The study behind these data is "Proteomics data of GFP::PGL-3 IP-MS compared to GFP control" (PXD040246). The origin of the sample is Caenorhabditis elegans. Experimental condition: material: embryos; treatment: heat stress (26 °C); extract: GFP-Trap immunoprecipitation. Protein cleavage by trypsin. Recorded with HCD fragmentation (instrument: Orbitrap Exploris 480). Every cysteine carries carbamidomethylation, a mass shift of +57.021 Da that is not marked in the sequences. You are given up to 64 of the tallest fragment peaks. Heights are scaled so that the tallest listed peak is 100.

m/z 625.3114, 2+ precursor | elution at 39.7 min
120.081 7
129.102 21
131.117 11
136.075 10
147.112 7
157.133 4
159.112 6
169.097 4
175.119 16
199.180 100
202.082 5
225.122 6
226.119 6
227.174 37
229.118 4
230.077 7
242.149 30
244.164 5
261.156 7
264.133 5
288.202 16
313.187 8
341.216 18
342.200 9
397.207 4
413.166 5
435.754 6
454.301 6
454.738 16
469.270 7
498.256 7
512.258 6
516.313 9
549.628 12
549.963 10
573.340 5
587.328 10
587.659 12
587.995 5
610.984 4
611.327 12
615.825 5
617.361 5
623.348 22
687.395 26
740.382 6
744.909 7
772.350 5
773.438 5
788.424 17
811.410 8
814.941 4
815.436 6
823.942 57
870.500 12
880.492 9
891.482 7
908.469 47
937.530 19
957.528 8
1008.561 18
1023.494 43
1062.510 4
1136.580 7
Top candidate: NDEDFIAAINK - 90%
Formula: C54H84N14O20; Precursor mass error: +7.7 ppm; Explained intensity: 8%; Backbone bonds with an ion: 4 of 10; Source protein: HECT-type E3 ubiquitin transferase (eel-1, U4PBY0); Observed mass: 1248.608 Da
Peaks accounted for: 120.08 (imm F), 129.10 (y1-H2O), 147.11 (y1), 202.08 (a2), 230.08 (b2), 261.16 (y2), 516.31 (y5)